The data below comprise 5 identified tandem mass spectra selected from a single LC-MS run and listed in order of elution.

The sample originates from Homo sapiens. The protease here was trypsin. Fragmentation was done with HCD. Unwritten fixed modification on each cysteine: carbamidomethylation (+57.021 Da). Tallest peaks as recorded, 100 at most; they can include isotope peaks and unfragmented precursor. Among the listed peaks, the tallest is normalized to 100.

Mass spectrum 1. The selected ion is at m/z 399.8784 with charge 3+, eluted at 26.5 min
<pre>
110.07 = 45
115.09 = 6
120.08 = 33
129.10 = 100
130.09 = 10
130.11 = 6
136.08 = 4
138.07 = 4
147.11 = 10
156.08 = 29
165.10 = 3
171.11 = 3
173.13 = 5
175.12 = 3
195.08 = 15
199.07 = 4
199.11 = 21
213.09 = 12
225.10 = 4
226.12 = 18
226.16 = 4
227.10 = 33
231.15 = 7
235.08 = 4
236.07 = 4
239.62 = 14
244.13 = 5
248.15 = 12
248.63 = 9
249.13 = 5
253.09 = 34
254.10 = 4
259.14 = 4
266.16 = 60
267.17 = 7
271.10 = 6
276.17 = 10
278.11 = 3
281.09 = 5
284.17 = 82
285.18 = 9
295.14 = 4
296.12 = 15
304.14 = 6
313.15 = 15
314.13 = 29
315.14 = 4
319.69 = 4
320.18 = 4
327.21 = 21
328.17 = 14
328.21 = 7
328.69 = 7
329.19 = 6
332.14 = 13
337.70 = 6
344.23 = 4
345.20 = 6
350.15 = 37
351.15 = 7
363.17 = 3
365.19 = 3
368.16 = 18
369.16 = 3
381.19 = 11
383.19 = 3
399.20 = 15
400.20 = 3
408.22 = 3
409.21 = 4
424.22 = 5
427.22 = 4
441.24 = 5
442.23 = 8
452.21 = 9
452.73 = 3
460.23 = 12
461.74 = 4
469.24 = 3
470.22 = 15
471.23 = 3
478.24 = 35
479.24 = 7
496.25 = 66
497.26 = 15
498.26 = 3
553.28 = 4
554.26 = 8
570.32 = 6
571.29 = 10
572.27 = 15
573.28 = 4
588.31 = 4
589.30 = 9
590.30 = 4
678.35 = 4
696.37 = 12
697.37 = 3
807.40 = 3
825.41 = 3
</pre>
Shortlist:
1. FKPQ(deam)SLPDHK - very high, 99%
Formula: C55H84N14O16; Calculated mass: 1196.6190 Da
Annotated peaks:
129.10 y(1)-H2O
284.17 y(2)
496.25 y(4)
266.16 y(2)-H2O
110.07 imm(H)
350.15 internal PDH
478.24 y(4)-H2O
120.08 imm(F)
314.13 internal PQ(deam)S
497.26 y(4) isotope
572.27 b(5)-NH3
296.12 internal PQ(deam)S-H2O
239.62 y(4)-H2O++
696.37 y(6)
381.19 y(3)-H2O
147.11 y(1)
571.29 b(5)-H2O
276.17 b(2)
130.09 y(1)-NH3
589.30 b(5)
248.63 y(4)++
285.18 y(2) isotope
442.23 internal KPQ(deam)S
267.17 y(2)-H2O isotope
479.24 y(4)-H2O isotope
351.15 internal PDH isotope
130.11 y(1)-H2O isotope
249.13 y(4)++ isotope
259.14 b(2)-NH3
573.28 b(5)-NH3 isotope
427.22 internal PQ(deam)SL
590.30 b(5) isotope
461.74 y(8)++
315.14 internal PQ(deam)S isotope
678.35 y(6)-H2O
697.37 y(6) isotope
825.41 y(7)
452.73 y(8)-H2O++
807.40 y(7)-H2O
498.26 y(4) 2nd isotope

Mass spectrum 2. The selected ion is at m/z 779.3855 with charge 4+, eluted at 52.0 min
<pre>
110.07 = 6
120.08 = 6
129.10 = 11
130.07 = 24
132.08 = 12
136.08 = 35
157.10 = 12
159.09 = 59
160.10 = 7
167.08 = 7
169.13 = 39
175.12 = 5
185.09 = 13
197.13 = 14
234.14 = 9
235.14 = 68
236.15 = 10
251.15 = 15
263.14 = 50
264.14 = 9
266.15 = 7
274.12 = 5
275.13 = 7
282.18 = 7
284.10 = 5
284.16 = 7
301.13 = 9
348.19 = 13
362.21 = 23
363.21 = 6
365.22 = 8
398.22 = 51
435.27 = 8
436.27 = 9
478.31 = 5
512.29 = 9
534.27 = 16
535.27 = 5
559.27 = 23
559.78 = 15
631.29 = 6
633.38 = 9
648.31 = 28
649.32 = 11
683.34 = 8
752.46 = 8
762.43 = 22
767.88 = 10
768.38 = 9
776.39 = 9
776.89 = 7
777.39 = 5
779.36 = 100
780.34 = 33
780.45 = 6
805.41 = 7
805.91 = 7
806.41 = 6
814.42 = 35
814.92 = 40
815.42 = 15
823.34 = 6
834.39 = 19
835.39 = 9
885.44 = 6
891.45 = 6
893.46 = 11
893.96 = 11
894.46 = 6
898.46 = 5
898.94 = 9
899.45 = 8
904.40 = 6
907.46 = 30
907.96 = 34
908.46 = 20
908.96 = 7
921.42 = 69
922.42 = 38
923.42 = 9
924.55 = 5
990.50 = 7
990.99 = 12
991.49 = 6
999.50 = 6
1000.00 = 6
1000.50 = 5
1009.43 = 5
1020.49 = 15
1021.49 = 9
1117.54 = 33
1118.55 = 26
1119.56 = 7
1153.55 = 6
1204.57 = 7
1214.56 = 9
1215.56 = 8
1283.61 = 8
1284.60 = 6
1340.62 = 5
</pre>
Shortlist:
1. YVVLTTKHHEGFTNWPSPVSWNWNSK - very high, 99%
Formula: C146H204N38O39; Calculated mass: 3113.5148 Da
Annotated peaks:
921.42 y(7)
235.14 a(2)
159.09 imm(W)
263.14 b(2)
814.92 b(14)++ isotope
169.13 internal PV-CO
922.42 y(7) isotope
814.42 b(14)++
136.08 imm(Y)
907.96 b(15)++ isotope
1117.54 y(9)
907.46 b(15)++
648.31 y(5)
1118.55 y(9) isotope
362.21 b(3)
559.27 y(9)++
908.46 b(15)++ 2nd isotope
834.39 y(6)
534.27 y(4)
559.78 y(9)++ isotope
1020.49 y(8)
815.42 b(14)++ 2nd isotope
197.13 internal PV
348.19 y(3)
185.09 internal PS
990.99 b(17)-H2O++ isotope
157.10 internal PS-CO
649.32 y(5) isotope
129.10 y(1)-H2O
236.15 a(2) isotope
1021.49 y(8) isotope
234.14 y(2)
923.42 y(7) 2nd isotope
301.13 internal NW
835.39 y(6) isotope
898.94 b(15)-NH3++
264.14 b(2) isotope
1283.61 y(11)-H2O
167.08 internal PS-H2O
266.15 internal SPV-H2O
284.16 internal SPV
1204.57 y(10)
805.41 b(14)-H2O++
160.10 imm(W) isotope
805.91 b(14)-H2O++ isotope
990.50 b(17)-H2O++
275.13 internal HH
908.96 b(15)++ 3rd isotope
904.40 y(7)-NH3
806.41 b(14)-H2O++ 2nd isotope
631.29 y(5)-NH3
991.49 b(17)-H2O++ 2nd isotope
363.21 b(3) isotope
1000.00 b(17)++ isotope
1284.60 y(11)-NH3
120.08 imm(F)
999.50 b(17)++
110.07 imm(H)
535.27 y(4) isotope
274.12 internal SW
1000.50 b(17)++ 2nd isotope

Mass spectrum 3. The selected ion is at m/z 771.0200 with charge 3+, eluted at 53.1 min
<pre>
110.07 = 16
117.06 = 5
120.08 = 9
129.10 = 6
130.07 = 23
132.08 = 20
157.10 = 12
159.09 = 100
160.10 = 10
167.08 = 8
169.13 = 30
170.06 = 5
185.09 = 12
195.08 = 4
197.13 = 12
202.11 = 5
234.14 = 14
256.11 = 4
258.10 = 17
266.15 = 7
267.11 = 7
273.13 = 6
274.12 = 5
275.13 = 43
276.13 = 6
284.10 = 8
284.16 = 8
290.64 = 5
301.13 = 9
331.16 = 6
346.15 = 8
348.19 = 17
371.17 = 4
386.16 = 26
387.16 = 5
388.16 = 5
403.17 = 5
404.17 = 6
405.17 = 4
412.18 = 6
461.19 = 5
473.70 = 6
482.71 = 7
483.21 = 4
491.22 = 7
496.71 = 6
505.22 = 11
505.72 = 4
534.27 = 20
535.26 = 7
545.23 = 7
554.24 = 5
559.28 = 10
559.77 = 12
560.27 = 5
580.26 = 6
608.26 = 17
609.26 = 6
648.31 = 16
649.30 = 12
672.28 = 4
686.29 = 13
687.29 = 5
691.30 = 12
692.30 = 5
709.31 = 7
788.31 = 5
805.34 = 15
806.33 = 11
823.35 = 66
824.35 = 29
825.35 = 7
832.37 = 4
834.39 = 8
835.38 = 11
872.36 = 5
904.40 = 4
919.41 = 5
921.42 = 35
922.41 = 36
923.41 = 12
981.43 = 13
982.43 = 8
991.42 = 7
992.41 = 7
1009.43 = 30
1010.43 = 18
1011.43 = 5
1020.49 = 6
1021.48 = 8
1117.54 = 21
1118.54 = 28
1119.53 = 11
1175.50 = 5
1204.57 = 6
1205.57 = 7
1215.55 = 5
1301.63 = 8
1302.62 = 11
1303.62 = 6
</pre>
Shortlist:
1. HHEGFTNWPSPVSWNWNSK isolated at M+1 - high, 90%
Formula: C107H140N30O29; Calculated mass: 2309.0402 Da
Annotated peaks:
159.09 imm(W)
823.35 b(7)
275.13 b(2)
921.42 y(7)
169.13 internal PV-CO
1009.43 b(8)
824.35 b(7) isotope
1118.54 y(9) isotope
386.16 b(3)-H2O
1117.54 y(9)
534.27 y(4)
1010.43 b(8) isotope
608.26 b(5)
348.19 y(3)
648.31 y(5)
110.07 imm(H)
805.34 b(7)-H2O
234.14 y(2)
981.43 a(8)
185.09 internal PS
157.10 internal PS-CO
691.30 b(6)-H2O
197.13 internal PV
1119.53 y(9) 2nd isotope
1302.62 y(11) isotope
806.33 b(7)-H2O isotope
505.22 b(8)++
160.10 imm(W) isotope
559.28 y(9)++
120.08 imm(F)
301.13 internal NW
1021.48 y(8) isotope
1301.63 y(11)
834.39 y(6)
346.15 b(6)-H2O++
284.16 internal SPV
167.08 internal PS-H2O
982.43 a(8) isotope
1205.57 y(10) isotope
991.42 b(8)-H2O
709.31 b(6)
266.15 internal SPV-H2O
267.11 internal HE
545.23 b(9)-NH3++
825.35 b(7) 2nd isotope
496.71 b(8)-NH3++
129.10 y(1)-H2O
1020.49 y(8)
580.26 a(5)
276.13 b(2) isotope
331.16 y(3)-NH3
273.13 internal NW-CO
412.18 b(7)++
1204.57 y(10)
1303.62 y(11) 2nd isotope
404.17 b(3)
609.26 b(5) isotope
387.16 b(3)-H2O isotope
403.17 b(7)-H2O++
274.12 internal SW
461.19 b(4)
388.16 internal SWN
1011.43 b(8) 2nd isotope
692.30 b(6)-H2O isotope
1175.50 b(10)-H2O
371.17 internal WPS
256.11 internal SW-H2O
505.72 b(8)++ isotope
904.40 y(7)-NH3

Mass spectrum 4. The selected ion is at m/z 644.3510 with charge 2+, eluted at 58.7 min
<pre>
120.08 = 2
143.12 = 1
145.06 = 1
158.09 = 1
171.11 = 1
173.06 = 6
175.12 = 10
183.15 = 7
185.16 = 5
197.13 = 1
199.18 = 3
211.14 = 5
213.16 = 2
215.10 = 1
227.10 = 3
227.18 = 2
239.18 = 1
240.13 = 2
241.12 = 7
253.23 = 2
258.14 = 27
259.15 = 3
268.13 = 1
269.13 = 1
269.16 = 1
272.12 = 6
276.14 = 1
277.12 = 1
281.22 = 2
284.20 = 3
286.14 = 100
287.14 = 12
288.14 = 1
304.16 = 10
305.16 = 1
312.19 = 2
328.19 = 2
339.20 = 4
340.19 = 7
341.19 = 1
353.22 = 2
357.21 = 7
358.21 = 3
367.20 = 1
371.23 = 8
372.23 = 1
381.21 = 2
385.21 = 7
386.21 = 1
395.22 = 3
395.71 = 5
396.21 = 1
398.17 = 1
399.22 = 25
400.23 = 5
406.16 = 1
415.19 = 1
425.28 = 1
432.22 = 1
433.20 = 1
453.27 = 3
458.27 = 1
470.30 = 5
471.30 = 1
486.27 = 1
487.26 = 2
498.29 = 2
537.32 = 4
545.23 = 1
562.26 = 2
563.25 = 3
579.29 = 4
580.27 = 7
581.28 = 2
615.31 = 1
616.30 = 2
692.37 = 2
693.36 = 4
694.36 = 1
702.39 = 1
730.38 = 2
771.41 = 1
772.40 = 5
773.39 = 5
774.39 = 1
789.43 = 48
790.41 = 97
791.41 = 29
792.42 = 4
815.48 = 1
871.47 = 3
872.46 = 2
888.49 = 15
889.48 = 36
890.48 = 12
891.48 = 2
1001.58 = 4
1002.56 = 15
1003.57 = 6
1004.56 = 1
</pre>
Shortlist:
1. DGLIVPIFQ(deam)ER - very high, 99%
Formula: C59H94N14O18; Calculated mass: 1286.6871 Da
Annotated peaks:
286.14 b(3)
790.41 y(6)
889.48 y(7)
791.41 y(6) isotope
258.14 a(3)
399.22 b(4)
1002.56 y(8)
890.48 y(7) isotope
287.14 b(3) isotope
175.12 y(1)
304.16 y(2)
371.23 a(4)
580.27 y(4)
183.15 internal PI-CO
173.06 b(2)
1003.57 y(8) isotope
395.71 y(6)++
400.23 b(4) isotope
773.39 y(6)-NH3
185.16 internal IV-CO
211.14 internal PI
470.30 a(5)
772.40 y(6)-H2O
693.36 y(5)
792.42 y(6) 2nd isotope
358.21 internal PIF
259.15 a(3) isotope
284.20 internal GLI
199.18 internal LI-CO
871.47 y(7)-H2O
563.25 y(4)-NH3
487.26 internal PIFQ(deam)
213.16 internal IV
381.21 b(4)-H2O
227.18 internal LI
498.29 b(5)
891.48 y(7) 2nd isotope
616.30 internal PIFQ(deam)E
562.26 y(4)-H2O
120.08 imm(F)
581.28 y(4) isotope
396.21 y(6)++ isotope
372.23 a(4) isotope
158.09 y(1)-NH3
277.12 internal FQ(deam)
145.06 a(2)
1004.56 y(8) 2nd isotope
143.12 internal GL-CO
268.13 b(3)-H2O
694.36 y(5) isotope
171.11 internal GL
774.39 y(6)-NH3 isotope
433.20 y(3)
305.16 y(2) isotope
406.16 internal FQ(deam)E
288.14 b(3) 2nd isotope
197.13 internal VP
471.30 a(5) isotope
415.19 y(3)-H2O

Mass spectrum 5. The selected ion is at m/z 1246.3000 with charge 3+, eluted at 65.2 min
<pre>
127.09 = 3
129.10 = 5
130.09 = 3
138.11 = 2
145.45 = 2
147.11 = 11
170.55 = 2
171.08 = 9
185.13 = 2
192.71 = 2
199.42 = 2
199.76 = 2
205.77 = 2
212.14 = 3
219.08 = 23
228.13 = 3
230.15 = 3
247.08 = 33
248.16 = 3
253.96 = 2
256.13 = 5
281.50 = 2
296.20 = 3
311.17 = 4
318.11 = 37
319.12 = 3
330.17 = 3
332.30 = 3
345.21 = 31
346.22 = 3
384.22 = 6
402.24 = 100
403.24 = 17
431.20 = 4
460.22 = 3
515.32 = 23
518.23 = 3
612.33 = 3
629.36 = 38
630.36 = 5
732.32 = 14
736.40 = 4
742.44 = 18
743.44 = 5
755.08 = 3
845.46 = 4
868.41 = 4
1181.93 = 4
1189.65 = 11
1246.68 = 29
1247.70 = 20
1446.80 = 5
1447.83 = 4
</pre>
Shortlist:
1. DMALSDVTEESEIISELVQTVSLGGNYLLNIGPTK isolated at M+1 - high, 90%
Formula: C162H267N39O59S; Calculated mass: 3734.8812 Da
Annotated peaks:
402.24 y(4)
629.36 y(6)
318.11 b(3)
247.08 b(2)
345.21 y(3)
219.08 a(2)
515.32 y(5)
742.44 y(7)
403.24 y(4) isotope
732.32 b(7)
1189.65 y(11)
147.11 y(1)
384.22 y(4)-H2O
256.13 internal GPT
1446.80 y(14)
129.10 y(1)-H2O
431.20 b(4)
330.17 internal VTE
248.16 y(2)
228.13 internal VQ
230.15 y(2)-H2O
319.12 b(3) isotope
612.33 y(6)-NH3
346.22 y(3) isotope
130.09 y(1)-NH3
518.23 b(5)
185.13 internal AL